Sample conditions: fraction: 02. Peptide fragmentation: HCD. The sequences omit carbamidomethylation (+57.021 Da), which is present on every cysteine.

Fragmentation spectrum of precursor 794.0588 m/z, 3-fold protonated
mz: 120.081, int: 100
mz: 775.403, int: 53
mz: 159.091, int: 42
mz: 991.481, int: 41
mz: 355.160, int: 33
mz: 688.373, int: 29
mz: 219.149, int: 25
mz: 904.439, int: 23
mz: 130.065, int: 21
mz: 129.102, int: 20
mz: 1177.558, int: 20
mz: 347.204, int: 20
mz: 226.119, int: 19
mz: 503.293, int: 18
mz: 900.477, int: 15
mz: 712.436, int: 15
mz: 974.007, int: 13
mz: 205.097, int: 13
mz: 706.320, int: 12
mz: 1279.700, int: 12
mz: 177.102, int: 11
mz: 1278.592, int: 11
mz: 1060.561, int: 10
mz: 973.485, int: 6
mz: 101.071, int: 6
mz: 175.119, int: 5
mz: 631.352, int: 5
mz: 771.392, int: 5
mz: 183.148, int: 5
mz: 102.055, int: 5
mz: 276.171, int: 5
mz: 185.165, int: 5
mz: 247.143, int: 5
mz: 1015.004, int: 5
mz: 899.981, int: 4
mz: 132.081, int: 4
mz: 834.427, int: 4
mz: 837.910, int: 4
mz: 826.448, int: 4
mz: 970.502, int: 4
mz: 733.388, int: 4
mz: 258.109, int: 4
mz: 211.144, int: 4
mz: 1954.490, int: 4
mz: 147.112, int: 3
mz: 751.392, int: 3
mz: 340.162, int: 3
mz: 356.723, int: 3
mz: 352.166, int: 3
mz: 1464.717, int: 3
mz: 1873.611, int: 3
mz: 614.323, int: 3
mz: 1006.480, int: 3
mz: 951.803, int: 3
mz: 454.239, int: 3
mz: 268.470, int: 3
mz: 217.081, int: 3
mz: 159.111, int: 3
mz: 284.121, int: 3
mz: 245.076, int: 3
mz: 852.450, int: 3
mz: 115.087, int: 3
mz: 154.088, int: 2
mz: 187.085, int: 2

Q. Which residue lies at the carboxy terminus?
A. Arginine (R)

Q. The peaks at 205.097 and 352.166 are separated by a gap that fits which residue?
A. That is a gap of 147.069, so it matches phenylalanine (F) (residue mass 147.068).

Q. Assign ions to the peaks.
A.
175.119 → y1 +R
347.204 → y3 +TA
503.293 → y5 +GV
631.352 → y6 +Q
688.373 → y7 +G
775.403 → y8 +S
904.439 → y9 +E
991.481 → y10 +S
1177.558 → y11 +W
1464.717 → y14 +SVT
1015.004 → y19²⁺
205.097 → b2 +GF
352.166 → b3 +F
706.320 → b6 +PQE
614.323 → y6-NH3
1006.480 → y19-NH3²⁺
187.085 → b2-H2O
177.102 → a2
183.148 → internal-PL-CO
211.144 → internal-PL
217.081 → internal-SE
226.119 → internal-PQ
258.109 → internal-QE
355.160 → internal-PQE
101.071 → imm. Q
102.055 → imm. E
120.081 → imm. F
159.091 → imm. W

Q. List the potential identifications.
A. GFFPQEPLSVTWSESGQGVTAR, secure

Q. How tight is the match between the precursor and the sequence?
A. The mass error is +2.1 ppm, as the calculated m/z is 794.0571.

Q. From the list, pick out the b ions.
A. b2, b3 and b6.

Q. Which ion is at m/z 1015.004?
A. The ion y19²⁺ gives the peak at m/z 1015.004; it corresponds to the last 19 residues (PQEPLSVTWSESGQGVTAR), charge 2+.

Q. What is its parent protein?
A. Immunoglobulin heavy constant alpha 1 (IGHA1, P01876), residues 30 to 51.